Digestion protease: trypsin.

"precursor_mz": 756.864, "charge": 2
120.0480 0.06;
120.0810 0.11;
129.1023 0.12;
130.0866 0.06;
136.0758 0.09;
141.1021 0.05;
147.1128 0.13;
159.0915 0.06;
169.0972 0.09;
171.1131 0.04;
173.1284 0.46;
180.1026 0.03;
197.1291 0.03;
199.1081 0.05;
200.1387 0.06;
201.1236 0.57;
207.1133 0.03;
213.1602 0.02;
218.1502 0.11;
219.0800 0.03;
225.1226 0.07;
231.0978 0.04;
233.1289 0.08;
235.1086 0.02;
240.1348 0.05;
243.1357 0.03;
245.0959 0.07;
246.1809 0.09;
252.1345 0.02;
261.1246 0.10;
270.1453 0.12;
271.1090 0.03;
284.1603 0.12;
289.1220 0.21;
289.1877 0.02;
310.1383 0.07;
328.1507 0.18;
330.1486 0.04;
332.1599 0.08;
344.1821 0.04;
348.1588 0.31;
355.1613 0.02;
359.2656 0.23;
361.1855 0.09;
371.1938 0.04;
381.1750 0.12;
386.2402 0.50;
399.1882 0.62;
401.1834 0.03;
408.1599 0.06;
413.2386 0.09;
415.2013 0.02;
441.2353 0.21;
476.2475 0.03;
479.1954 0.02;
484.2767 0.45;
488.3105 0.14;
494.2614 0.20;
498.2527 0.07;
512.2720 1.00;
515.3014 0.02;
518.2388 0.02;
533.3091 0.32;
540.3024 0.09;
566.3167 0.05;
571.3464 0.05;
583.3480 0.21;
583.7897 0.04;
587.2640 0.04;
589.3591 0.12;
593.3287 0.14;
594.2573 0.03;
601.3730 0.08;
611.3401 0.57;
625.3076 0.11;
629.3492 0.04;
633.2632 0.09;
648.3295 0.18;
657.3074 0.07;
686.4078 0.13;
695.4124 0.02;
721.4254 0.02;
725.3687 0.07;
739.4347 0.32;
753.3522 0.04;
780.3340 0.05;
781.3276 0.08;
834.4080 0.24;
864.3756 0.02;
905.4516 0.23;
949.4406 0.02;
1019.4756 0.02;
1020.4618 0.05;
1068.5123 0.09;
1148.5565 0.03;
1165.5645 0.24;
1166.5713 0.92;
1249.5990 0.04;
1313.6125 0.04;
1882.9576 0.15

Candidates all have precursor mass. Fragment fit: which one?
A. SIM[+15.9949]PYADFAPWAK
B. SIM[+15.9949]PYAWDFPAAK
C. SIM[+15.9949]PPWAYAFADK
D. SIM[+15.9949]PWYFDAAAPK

The peptide is SIM[+15.9949]PYAWDFPAAK (B). b and y ions matched in the spectrum: 8 for A, 12 for B, 5 for C and 6 for D.

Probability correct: 0.99
Matched peaks:
imm. F 120.08
y1-H2O 129.10
y1-NH3 130.09
imm. Y 136.08
y1 147.11
imm. W 159.09
a2 173.13
y2-H2O 200.14
b2 201.12
y2 218.15
int. PAA 240.13
b3-CH4SO 284.16
y3 289.19
b3-H2O 330.15
int. PYA 332.16
b3 348.16
y4 386.24
int. M[+15.9949]PY 408.16
int. M[+15.9949]PYA 479.20
int. PYAW 518.24
y5 533.31
int. PYAWD 633.26
y6 648.33
int. PYAWDF 780.33
y7 834.41
y8 905.45
y9 1068.51
y10 1165.56